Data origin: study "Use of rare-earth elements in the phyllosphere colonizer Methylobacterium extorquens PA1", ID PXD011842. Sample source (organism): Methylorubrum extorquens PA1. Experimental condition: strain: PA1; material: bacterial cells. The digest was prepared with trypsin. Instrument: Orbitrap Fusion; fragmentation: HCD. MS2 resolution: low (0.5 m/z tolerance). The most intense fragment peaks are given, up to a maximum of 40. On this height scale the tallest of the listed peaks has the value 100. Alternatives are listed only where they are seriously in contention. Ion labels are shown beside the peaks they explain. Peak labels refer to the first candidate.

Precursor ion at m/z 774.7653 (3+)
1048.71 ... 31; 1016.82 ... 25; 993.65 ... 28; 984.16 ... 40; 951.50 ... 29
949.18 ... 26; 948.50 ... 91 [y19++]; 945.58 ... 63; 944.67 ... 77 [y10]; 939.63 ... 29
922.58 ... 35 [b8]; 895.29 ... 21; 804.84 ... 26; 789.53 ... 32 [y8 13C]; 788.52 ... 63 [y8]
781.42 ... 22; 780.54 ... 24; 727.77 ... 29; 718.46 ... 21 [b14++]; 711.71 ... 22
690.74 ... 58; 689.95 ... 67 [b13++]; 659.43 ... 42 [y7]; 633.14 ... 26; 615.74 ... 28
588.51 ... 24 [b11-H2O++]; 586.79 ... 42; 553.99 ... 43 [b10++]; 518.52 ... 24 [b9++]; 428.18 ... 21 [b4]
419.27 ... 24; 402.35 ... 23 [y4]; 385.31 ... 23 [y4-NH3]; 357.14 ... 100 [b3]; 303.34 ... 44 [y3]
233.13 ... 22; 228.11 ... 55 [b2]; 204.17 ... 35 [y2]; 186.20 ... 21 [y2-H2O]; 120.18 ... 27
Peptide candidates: {"[Carbamyl]-ALEAPIRQIASNAGVEGSIVVGK": "85%"}
Formula: C100H172N30O33
Monoisotopic mass: 2321.2703 Da
Mass error: +1.6 ppm
Order not shown by the fragments: A1-L2, P5-Q8, S11-A13, G17-I19, G22-K23